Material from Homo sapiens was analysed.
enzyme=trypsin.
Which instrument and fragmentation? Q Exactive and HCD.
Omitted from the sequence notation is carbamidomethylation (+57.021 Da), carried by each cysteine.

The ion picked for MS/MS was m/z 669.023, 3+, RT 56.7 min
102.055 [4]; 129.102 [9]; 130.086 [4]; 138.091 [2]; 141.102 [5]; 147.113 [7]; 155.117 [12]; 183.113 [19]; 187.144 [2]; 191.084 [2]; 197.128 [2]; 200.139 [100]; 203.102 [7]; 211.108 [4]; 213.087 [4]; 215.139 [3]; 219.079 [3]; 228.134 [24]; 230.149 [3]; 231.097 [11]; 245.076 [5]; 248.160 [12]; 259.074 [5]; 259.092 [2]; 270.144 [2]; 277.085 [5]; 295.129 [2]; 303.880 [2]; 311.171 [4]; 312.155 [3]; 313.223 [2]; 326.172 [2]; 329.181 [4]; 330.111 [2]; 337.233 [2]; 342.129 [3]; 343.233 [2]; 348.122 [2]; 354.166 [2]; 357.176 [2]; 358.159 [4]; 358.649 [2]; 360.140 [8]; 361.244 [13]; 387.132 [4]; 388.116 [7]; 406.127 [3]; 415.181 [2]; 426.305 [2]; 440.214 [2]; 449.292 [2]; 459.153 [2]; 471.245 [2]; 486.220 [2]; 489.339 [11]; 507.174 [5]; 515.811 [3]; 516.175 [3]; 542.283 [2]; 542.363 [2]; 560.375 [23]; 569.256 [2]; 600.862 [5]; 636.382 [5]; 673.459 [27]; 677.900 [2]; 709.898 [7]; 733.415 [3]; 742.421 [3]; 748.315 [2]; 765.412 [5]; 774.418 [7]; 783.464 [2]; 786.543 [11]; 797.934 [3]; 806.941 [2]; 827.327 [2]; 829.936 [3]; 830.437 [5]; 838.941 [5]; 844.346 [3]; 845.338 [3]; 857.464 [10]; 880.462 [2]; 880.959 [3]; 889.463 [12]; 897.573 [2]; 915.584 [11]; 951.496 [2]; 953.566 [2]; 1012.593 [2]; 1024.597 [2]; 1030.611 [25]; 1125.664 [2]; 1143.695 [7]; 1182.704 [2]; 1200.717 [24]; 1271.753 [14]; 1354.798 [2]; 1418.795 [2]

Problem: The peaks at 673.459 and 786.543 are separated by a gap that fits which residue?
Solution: The gap comes to 113.084. The residue that fits is leucine or isoleucine (L/I), residue mass 113.084.

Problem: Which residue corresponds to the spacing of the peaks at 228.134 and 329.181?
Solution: The gap amounts to 101.047; the matching residue is threonine (T) at residue mass 101.048.

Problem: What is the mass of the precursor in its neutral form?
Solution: The value is 2004.047 Da, the product of (m/z − 1.00728) and 3.

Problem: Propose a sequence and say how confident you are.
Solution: NLTEEM[+15.9949]AGLDEIIAKLTK 0.99

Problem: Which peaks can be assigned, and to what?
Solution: y1 (147.113), y2 (248.160), y3 (361.244), y4 (489.339), y5 (560.375), y6 (673.459), y6++ (337.233), y7 (786.543), y8 (915.584), y9 (1030.611), y9++ (515.811), y10 (1143.695), y11 (1200.717), y11++ (600.862), y12 (1271.753), y12++ (636.382), y13 (1418.795), y13++ (709.898), y14++ (774.418), y15++ (838.941), y16++ (889.463), b2 (228.134), b3 (329.181), y1-H2O (129.102), y1-NH3 (130.086), y2-H2O (230.149), y3-H2O (343.233), y5-H2O (542.363), y8-H2O (897.573), y8-H2O++ (449.292), y9-H2O (1012.593), y11-H2O (1182.704), y13-CH4SO (1354.798), y13-CH4SO++ (677.900), y14-CH4SO++ (742.421), y14-H2O++ (765.412), y15-CH4SO++ (806.941), y15-H2O++ (829.936), y16-CH4SO++ (857.464), y16-H2O++ (880.462), y16-NH3++ (880.959), b2-NH3 (211.108), b3-H2O (311.171), b3-NH3 (312.155), b4-H2O (440.214), b5-H2O (569.256), b8-H2O (844.346), b8-NH3 (845.338), a2 (200.139), int. LT-CO (187.144), int. M[+15.9949]A-CO (191.084), int. LT-H2O (197.128), int. TE-CO (203.102), int. TE-H2O (213.087), int. LT (215.139), int. M[+15.9949]A (219.079), int. TE (231.097), int. DE (245.076), int. EM[+15.9949]-H2O (259.074), int. EE (259.092), int. EM[+15.9949] (277.085), int. IAK (313.223), int. EM[+15.9949]A-H2O (330.111), int. TEE-H2O (342.129), int. EM[+15.9949]A (348.122), int. AGLD (357.176), int. LDE (358.159), int. TEE (360.140), int. EEM[+15.9949]-H2O (388.116), int. EEM[+15.9949] (406.127), int. GLDE (415.181), int. IIAK (426.305), int. LDEI (471.245), int. TEEM[+15.9949] (507.174), immonium E (102.055), y15-H2O++ M+1 (830.437)

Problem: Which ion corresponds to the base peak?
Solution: The ion a2 gives the peak at m/z 200.139; it corresponds to the first 2 residues (NL), charge 1+, minus CO.

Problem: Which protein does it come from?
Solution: Myosin-6 (MYH6, P13533), residues 979 to 996 (shared; other genes: 1).